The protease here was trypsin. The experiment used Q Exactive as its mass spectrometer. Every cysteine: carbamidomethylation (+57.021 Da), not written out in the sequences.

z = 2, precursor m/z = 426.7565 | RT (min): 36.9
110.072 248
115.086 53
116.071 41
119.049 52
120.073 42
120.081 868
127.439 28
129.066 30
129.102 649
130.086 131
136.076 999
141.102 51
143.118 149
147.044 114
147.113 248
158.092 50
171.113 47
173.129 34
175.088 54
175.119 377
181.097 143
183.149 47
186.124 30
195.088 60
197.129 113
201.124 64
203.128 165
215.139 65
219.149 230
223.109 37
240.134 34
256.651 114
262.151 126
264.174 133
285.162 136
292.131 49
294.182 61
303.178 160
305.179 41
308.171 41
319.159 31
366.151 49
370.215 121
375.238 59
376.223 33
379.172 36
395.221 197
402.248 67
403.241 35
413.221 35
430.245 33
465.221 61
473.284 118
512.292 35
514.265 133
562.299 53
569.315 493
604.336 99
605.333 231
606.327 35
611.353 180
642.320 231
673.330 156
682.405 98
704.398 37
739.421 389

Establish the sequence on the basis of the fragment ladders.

The neutral mass of the precursor (m/z 426.7565, 2+) is 851.498 Da.

y series (read from the C-terminus; start 19.018, water plus a proton):
y1 175.119: +156.101 = R
y2 262.151: +87.032 = S
y3 375.238: +113.087 = L/I
y4 512.292: +137.054 = H
y5 569.315: +57.023 = G
y6 682.405: +113.090 = L/I
y7 739.421: +57.016 = G
The last y ion falls 113.08 short of MH+, which corresponds to L/I

Sequence matched: IGIGHISR (theoretical mass 851.498 Da). Note that the steps do not separate L from I.

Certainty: firm
Annotation:
y(1)	175.119
y(2)	262.151
y(3)	375.238
y(4)	512.292
y(4)^2	256.651
y(5)	569.315
y(5)^2	285.162
y(6)	682.405
y(7)	739.421
y(7)^2	370.215
b(2)	171.113
y(1)-NH3	158.092
a(2)	143.118
int IGH	308.171
imm(H)	110.072
Likely interfering peptide: RLEDAGYAVGAR (3+), giving y(3) 303.178, y(4) 402.248, y(5) 473.284, b(4) 514.265, b(6) 642.320